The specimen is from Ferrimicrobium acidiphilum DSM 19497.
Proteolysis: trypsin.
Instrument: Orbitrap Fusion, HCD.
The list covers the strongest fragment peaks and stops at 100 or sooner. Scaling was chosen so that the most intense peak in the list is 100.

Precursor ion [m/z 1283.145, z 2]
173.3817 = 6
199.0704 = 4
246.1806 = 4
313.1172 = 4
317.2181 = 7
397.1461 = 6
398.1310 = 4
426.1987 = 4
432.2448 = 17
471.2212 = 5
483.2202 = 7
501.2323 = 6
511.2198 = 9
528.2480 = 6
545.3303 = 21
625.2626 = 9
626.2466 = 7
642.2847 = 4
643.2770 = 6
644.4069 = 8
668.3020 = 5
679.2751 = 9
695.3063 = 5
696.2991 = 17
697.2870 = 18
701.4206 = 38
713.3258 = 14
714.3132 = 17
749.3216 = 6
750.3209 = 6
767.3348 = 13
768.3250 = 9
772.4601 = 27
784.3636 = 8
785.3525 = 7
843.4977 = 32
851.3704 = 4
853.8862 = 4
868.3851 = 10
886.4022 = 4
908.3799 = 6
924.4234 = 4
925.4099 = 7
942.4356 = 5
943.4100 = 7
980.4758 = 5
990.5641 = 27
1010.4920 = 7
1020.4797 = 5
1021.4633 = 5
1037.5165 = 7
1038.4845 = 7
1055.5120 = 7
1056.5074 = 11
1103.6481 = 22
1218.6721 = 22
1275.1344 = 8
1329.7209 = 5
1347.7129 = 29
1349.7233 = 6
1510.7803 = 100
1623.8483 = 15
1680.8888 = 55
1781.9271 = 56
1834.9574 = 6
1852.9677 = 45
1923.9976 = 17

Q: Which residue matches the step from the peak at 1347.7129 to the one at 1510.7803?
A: The observed gap, 163.0674, agrees with the residue mass of tyrosine (Y), 163.0633.

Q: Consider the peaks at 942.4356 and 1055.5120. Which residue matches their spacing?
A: The separation is 113.0764, consistent with leucine or isoleucine (L/I) at residue mass 113.0841.

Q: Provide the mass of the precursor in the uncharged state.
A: By the relation M = (m/z − 1.00728) × 2, M is 2564.275 Da.

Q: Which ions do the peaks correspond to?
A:
246.1806	y2
317.2181	y3
397.1461	b5-H2O
398.1310	b5-NH3
432.2448	y4
511.2198	b6-NH3
528.2480	b6
545.3303	y5
625.2626	b7-NH3
642.2847	b7
644.4069	y6
695.3063	b8-H2O
696.2991	b8-NH3
701.4206	y7
713.3258	b8
767.3348	b9-NH3
772.4601	y8
784.3636	b9
843.4977	y9
868.3851	b10-NH3
924.4234	b11-H2O
925.4099	b11-NH3
942.4356	b11
990.5641	y10
1037.5165	b12-H2O
1038.4845	b12-NH3
1055.5120	b12
1103.6481	y11
1218.6721	y12
1329.7209	y13-H2O
1347.7129	y13
1510.7803	y14
1623.8483	y15
1680.8888	y16
1781.9271	y17
1834.9574	y18-H2O
1852.9677	y18
1923.9976	y19

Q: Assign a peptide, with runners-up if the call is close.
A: NGADGLNAATGIYEDLFAAGVIDAVK
Posterior probability: 99%